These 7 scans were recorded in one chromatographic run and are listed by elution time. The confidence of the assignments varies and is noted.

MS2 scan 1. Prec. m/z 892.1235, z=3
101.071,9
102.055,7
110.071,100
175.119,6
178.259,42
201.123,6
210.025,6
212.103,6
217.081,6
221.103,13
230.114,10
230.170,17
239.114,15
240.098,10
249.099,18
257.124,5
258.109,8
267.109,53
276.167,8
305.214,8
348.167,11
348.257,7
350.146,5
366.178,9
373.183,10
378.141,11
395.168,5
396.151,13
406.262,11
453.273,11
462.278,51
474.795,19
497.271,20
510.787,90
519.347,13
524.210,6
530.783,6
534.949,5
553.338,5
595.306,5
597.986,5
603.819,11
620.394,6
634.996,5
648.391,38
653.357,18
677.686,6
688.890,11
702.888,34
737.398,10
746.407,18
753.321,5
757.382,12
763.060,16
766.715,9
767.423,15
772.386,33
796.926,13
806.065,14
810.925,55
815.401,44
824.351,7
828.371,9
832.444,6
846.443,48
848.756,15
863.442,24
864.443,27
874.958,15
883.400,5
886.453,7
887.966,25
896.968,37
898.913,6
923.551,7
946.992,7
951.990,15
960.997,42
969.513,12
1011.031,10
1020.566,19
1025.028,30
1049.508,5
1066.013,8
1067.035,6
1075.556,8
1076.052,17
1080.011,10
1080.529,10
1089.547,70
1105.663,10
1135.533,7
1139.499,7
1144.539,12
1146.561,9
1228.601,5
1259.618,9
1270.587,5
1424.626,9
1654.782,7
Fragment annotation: 101.07 (Q immonium), 102.06 (E immonium), 110.07 (H immonium), 212.10 (internal-TQ-H2O), 217.08 (internal-SE), 230.11 (internal-TQ), 239.11 (internal-Q[+0.9840]H-CO), 257.12 (internal-QQ), 258.11 (internal-QQ[+0.9840]), 267.11 (internal-Q[+0.9840]H), 305.21 (whole tag), 348.17 (internal-HEV-H2O), 366.18 (internal-HEV), 373.18 (internal-TRD), 378.14 (internal-Q[+0.9840]HE-H2O), 395.17 (internal-QQ[+0.9840]H), 396.15 (internal-Q[+0.9840]HE), 406.26 (b_1), 453.27 (b_5++), 497.27 (y_4), 510.79 (b_6++), 519.35 (b_2), 524.21 (internal-QQ[+0.9840]HE), 530.78 (b_7-NH3++), 595.31 (b_8-NH3++), 603.82 (b_8++), 620.39 (a_3), 648.39 (b_3), 653.36 (b_9++), 702.89 (b_10++), 737.40 (b_11-H2O++), 746.41 (b_11++), 810.93 (b_12++), 846.44 (b_13++), 886.45 (precursor-NH3+++), 887.97 (b_14-H2O++), 896.97 (b_14++), 951.99 (b_15-H2O++), 961.00 (b_15++), 1020.57 (b_6), 1025.03 (b_16++), 1089.55 (b_17++), 1270.59 (y_11), 1654.78 (y_15)
Putative IDs: {"[+304.2071]-TIETRDGEVVSEATQQQ[+0.9840]HEVL": "strong", "[+304.2071]-TIETRDGEVVSEATQQ[+0.9840]QHEVL": "very weak"}
Molecular formula: C106[13C]7H185N29[15N]2O43; Bond coverage: 15 of 20; Taxon: Mus musculus; Measured neutral mass: 2673.349 Da; Order not shown by the fragments: T4-R5, G7-E8, H18-L21

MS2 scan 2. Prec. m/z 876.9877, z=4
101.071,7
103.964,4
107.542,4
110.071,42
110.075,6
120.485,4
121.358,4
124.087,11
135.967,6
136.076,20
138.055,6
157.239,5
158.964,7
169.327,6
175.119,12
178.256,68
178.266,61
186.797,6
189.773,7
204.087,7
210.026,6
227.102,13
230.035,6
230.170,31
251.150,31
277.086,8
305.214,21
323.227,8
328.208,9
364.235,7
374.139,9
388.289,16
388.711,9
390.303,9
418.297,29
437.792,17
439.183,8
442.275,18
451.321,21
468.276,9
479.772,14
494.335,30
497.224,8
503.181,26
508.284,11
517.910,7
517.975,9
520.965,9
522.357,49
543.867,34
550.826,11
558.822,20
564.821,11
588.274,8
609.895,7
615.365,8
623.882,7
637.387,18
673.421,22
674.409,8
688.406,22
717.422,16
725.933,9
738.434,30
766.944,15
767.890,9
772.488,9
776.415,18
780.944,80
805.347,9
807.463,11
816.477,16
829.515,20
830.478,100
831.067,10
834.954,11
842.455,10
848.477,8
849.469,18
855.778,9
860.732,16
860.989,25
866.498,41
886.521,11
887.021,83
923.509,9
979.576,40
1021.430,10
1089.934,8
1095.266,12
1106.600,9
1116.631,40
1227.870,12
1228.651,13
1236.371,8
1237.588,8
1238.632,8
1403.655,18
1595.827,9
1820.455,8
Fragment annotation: 101.07 (Q immonium), 110.07 (H immonium), 227.10 (internal-PE), 251.15 (internal-IH), 277.09 (internal-EM[+15.9949]), 305.21 (whole tag), 364.24 (internal-IHL), 374.14 (internal-PEM[+15.9949]), 437.79 (b_2++), 442.28 (b_1), 451.32 (y_1), 494.34 (b_3++), 503.18 (internal-PEM[+15.9949]E), 520.97 (b_8+++), 522.36 (y_2), 543.87 (b_4++), 558.82 (y_7++), 615.37 (y_8++), 623.88 (b_5++), 637.39 (y_3), 688.41 (b_6++), 738.43 (y_4), 780.94 (b_8++), 830.48 (b_9++), 842.46 (b_16+++), 848.48 (y_5-H2O), 849.47 (y_5-NH3), 860.73 (precursor-CH4SO++++), 860.99 (precursor-CH4SO++++ 13C), 866.50 (y_5), 887.02 (b_10++), 979.58 (y_6), 1116.63 (y_7)
Putative IDs: {"[+304.2071]-HK[+304.2071]LVC[+57.0215]EGQVLPEM[+15.9949]EIHLQTDAK[+304.2071] selected as M+1": "strong", "[+304.2071]-HK[+304.2071]LVC[+57.0215]EGQVLP[+15.9949]EMEIHLQTDAK[+304.2071] selected as M+1": "very weak"}
Molecular formula: C135[13C]21H258N34[15N]6O45S2; Bond coverage: 17 of 21; Taxon: Mus musculus; Measured neutral mass: 3503.922 Da (M+1 peak); Order not shown by the fragments: G7-Q8, P11-E14

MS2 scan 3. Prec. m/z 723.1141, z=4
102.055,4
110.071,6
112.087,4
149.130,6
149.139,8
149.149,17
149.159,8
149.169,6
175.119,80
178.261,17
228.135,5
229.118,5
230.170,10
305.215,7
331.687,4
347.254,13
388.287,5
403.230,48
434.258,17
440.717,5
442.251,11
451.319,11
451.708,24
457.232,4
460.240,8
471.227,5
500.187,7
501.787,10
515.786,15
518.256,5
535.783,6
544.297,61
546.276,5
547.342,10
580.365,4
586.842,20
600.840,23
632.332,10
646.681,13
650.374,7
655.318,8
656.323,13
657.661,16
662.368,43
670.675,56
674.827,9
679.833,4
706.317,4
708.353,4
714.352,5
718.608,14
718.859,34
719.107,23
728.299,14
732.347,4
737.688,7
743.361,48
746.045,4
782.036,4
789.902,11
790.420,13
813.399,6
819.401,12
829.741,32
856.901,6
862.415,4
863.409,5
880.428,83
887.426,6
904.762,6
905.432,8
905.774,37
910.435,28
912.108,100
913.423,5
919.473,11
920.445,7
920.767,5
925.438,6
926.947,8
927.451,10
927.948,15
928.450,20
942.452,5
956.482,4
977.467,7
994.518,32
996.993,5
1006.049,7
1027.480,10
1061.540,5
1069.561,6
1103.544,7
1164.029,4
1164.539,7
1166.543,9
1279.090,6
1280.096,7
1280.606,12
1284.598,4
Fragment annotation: 102.06 (E immonium), 110.07 (H immonium), 112.09 (R-NH3 immonium), 175.12 (y_1), 305.22 (whole tag), 403.23 (y_3), 434.26 (b_1), 440.72 (y_7++), 518.26 (y_4), 547.34 (b_2), 655.32 (y_5), 657.66 (y_17+++), 662.37 (b_3), 706.32 (internal-PQHDLD), 718.61 (precursor-H2O++++), 718.86 (precursor-NH3++++), 719.11 (precursor-NH3++++ 13C), 743.36 (y_19+++), 789.90 (y_13++), 790.42 (b_4), 819.40 (y_21+++), 829.74 (b_19+++), 856.90 (y_14-NH3++), 862.42 (y_7-H2O), 863.41 (y_7-NH3), 880.43 (y_7), 905.77 (b_21+++), 919.47 (b_5), 977.47 (y_17-NH3++), 996.99 (b_15-NH3++), 1061.54 (b_7)
Putative IDs: {"[+304.2071]-EIDQEAAVEVSQLRDPQHDLDR + a sodium ion in place of a proton (+21.982 Da) (site open)": "strong"}
Taxon: Mus musculus; Measured neutral mass: 2888.427 Da

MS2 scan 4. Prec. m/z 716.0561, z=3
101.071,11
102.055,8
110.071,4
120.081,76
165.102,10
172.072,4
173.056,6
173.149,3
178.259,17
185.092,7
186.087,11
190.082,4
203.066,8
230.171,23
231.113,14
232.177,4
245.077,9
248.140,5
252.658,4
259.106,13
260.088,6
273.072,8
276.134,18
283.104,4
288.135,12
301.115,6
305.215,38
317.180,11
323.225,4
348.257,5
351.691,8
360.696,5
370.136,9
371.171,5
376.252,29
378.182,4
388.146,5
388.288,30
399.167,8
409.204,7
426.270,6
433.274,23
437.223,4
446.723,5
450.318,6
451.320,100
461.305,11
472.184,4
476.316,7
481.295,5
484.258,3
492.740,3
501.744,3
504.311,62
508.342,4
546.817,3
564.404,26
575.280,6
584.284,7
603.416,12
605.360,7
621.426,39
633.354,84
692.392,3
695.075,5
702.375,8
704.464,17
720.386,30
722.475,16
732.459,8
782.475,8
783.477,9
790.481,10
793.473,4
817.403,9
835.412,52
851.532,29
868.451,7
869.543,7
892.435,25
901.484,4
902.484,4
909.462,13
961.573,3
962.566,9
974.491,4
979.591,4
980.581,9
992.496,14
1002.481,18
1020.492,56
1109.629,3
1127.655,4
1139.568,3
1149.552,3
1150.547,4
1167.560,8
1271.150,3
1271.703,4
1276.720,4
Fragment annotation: none
Putative IDs: unassigned
Measured neutral mass: 2145.146 Da

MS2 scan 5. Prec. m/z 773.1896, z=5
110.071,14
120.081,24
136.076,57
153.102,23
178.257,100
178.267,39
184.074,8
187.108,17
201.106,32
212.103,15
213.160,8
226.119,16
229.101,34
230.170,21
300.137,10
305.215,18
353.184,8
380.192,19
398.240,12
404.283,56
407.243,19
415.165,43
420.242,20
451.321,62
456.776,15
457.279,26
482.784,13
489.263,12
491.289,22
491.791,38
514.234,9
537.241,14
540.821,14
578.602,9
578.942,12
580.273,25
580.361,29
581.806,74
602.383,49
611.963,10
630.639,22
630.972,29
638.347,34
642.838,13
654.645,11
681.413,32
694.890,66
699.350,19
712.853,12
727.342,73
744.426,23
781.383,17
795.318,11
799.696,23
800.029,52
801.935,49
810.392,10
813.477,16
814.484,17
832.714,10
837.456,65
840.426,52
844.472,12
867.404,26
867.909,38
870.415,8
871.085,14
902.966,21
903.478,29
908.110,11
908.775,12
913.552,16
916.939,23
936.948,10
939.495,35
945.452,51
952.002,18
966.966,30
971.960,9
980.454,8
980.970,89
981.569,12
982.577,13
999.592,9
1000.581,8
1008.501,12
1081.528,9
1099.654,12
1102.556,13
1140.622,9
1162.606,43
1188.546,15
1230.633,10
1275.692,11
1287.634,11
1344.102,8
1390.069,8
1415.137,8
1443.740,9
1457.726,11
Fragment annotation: none
Putative IDs: unknown
Measured neutral mass: 3860.912 Da

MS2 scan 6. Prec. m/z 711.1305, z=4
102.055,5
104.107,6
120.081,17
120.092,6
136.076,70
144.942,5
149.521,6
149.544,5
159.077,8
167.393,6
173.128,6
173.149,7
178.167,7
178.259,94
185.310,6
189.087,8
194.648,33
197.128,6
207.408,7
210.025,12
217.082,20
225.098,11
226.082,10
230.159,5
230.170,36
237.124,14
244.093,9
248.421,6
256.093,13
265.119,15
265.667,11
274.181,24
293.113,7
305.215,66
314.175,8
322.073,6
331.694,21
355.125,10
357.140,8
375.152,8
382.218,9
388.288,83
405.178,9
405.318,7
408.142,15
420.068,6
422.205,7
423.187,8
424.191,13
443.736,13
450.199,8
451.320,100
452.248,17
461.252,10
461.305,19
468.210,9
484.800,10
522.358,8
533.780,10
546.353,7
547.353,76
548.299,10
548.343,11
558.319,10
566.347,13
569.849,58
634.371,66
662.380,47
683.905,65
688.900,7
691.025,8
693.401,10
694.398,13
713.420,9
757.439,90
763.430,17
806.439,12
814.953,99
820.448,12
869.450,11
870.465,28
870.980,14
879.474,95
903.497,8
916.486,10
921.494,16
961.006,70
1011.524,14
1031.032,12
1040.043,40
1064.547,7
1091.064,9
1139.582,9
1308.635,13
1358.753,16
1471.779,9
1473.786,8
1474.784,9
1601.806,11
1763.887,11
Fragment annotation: 102.06 (E immonium), 120.08 (F immonium), 136.08 (Y immonium), 159.08 (internal-TG), 189.09 (internal-DT-CO), 217.08 (internal-DT), 237.12 (internal-TY-CO), 265.12 (internal-TY), 265.67 (b_2-NH3++), 274.18 (b_2++), 293.11 (internal-YE), 305.22 (whole tag), 331.69 (b_3++), 375.15 (internal-DTGT), 382.22 (b_4++), 408.14 (internal-YED), 423.19 (internal-TGTY), 451.32 (y_1), 452.25 (b_6-H2O++), 461.25 (b_6++), 484.80 (y_5++), 533.78 (b_7-H2O++), 547.35 (b_2), 566.35 (y_2), 569.85 (y_7++), 634.37 (y_8++), 662.38 (b_3), 683.91 (y_9++), 713.42 (y_3), 757.44 (y_10++), 763.43 (b_4), 806.44 (y_11-NH3++), 814.95 (y_11++), 820.45 (b_5), 870.47 (y_12-H2O++), 879.47 (y_12++), 921.49 (b_6), 961.01 (y_13++), 1011.52 (y_14++), 1031.03 (y_15-H2O++), 1040.04 (y_15++)
Putative IDs: {"NK[+304.2071]DTGTYEDFVEGLRVFDK[+304.2071]": "very strong"}
Molecular formula: C115[13C]14H199N27[15N]4O40; Bond coverage: 15 of 18; Taxon: Mus musculus; Measured neutral mass: 2840.493 Da; Order not shown by the fragments: N1-K2, G13-L14, R15-V16

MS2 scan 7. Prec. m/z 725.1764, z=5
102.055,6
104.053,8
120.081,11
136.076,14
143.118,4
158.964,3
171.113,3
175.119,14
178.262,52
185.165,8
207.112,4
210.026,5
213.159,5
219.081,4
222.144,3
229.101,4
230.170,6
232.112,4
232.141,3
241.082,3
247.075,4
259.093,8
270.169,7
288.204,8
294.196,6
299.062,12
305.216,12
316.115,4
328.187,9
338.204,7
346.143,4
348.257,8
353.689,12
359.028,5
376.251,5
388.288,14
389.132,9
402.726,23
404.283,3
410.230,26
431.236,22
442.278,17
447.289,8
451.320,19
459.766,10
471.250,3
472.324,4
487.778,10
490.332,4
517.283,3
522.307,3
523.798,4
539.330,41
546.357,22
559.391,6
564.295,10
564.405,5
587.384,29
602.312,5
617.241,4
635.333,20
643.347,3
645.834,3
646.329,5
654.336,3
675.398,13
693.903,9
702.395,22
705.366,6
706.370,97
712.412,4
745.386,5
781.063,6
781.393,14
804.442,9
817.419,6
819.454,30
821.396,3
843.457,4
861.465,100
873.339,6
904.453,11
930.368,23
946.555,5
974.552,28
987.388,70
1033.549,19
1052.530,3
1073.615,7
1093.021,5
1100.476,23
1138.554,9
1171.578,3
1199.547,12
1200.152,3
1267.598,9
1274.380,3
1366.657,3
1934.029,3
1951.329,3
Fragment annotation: 102.06 (E immonium), 104.05 (M immonium), 120.08 (F immonium), 136.08 (Y immonium), 175.12 (y_1), 232.14 (y_2), 270.17 (y_5++), 305.22 (whole tag), 328.19 (internal-IVD), 346.14 (internal-VDM), 442.28 (y_4), 522.31 (y_5-NH3), 539.33 (y_5), 564.30 (b_3), 587.38 (internal-PGK[+304.2071]), 635.33 (b_4), 702.40 (y_6), 706.37 (b_5), 817.42 (y_7), 819.45 (b_6), 904.45 (y_8), 1033.55 (b_8), 1138.55 (y_10), 1267.60 (y_11), 1366.66 (y_12)
Putative IDs: {"[+304.2071]-SGDAAIVDMVPGK[+304.2071]PM[+15.9949]C[+57.0215]VESFSDYPPLGR selected as M+2": "weak", "[+304.2071]-SGDAAIVDMVP[+15.9949]GK[+304.2071]PMC[+57.0215]VESFSDYPPLGR selected as M+2": "very weak", "[+304.2071]-SGDAAIVDM[+15.9949]VPGK[+304.2071]PMC[+57.0215]VESFSDYPPLGR selected as M+2": "very weak"}
Taxon: Mus musculus; Measured neutral mass: 3620.846 Da (M+2 peak)

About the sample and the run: The specimen is from Mus musculus. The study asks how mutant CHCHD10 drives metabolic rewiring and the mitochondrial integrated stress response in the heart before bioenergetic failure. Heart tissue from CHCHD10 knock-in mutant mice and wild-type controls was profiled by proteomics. Experimental condition: material: heart. The proteins underwent trypsin digestion. MS2 spectra: HCD, acquired on Orbitrap Fusion Lumos.